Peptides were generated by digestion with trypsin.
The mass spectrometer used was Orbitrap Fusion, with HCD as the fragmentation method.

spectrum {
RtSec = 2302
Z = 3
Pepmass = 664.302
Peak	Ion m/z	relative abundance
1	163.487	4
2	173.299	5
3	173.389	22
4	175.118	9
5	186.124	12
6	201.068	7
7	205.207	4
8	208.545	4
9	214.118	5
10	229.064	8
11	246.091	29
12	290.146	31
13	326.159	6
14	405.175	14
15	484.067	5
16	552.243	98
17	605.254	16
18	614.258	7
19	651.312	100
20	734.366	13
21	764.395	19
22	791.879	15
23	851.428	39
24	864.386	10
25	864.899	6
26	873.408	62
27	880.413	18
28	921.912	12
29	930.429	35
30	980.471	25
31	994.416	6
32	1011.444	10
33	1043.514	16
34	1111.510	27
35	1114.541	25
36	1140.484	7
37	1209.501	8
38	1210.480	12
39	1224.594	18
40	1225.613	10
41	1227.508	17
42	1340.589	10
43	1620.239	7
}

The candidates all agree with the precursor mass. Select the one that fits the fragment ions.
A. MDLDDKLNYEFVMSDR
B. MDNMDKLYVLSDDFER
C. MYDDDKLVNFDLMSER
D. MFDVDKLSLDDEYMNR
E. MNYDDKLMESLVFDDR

Answer: E (MNYDDKLMESLVFDDR).

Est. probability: 99%
What each peak is: 175.118 [y(1) +R] | 290.146 [y(2) +D] | 405.175 [y(3) +D] | 552.243 [y(4) +F] | 651.312 [y(5) +V] | 326.159 [y(5)^2] | 764.395 [y(6) +L] | 851.428 [y(7) +S] | 980.471 [y(8) +E] | 1111.510 [y(9) +M] | 1224.594 [y(10) +L] | 734.366 [y(12)^2 +DK] | 791.879 [y(13)^2 +D] | 873.408 [y(14)^2 +Y] | 930.429 [y(15)^2 +N] | 246.091 [b(2) +MN] | 1011.444 [b(8)] | 1140.484 [b(9) +E] | 1227.508 [b(10) +S] | 614.258 [b(10)^2] | 1340.589 [b(11) +L] | 864.899 [y(14)-NH3^2] | 921.912 [y(15)-NH3^2] | 229.064 [b(2)-NH3] | 994.416 [b(8)-NH3] | 1209.501 [b(10)-H2O] | 1210.480 [b(10)-NH3] | 605.254 [b(10)-H2O^2]